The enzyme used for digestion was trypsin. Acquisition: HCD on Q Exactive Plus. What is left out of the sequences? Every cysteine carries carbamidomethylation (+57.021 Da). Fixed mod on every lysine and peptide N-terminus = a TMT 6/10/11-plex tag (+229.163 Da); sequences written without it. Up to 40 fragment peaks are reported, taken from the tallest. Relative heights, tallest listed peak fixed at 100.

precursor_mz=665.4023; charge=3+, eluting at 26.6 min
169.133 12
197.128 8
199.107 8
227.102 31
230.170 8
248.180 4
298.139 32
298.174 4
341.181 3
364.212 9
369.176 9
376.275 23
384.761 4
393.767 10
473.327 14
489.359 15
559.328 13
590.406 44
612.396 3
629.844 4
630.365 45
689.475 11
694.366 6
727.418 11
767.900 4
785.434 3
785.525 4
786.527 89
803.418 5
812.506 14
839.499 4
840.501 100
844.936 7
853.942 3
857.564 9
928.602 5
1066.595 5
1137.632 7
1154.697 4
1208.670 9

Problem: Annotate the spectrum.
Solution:
mz,ion
376.28,y1
489.36,y2
590.41,y3
689.48,y4
786.53,y5
393.77,y5^2
857.56,y6
928.60,y7
1154.70,y9
839.50,y14^2
559.33,b3
630.37,b4
727.42,b5
840.50,b6
1066.60,b8
1137.63,b9
1208.67,b10
384.76,y5-18^2
812.51,a6
169.13,int(PV-28)
197.13,int(PV)
199.11,int(PE-28)
227.10,int(PE)
298.14,int(EAP)
298.17,int(PVT)
369.18,int(PEAA)
230.17,cleaved tag

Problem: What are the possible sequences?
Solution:
1. SLEAPLPEAAPVTLK 99%

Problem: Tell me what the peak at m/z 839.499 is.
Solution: m/z 839.499 is labelled y14^2, which refers to the last 14 residues (LEAPLPEAAPVTLK), charge 2+.

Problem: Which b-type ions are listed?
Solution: b3, b4, b5, b6, b8, b9 and b10.

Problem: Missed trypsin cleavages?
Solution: None present.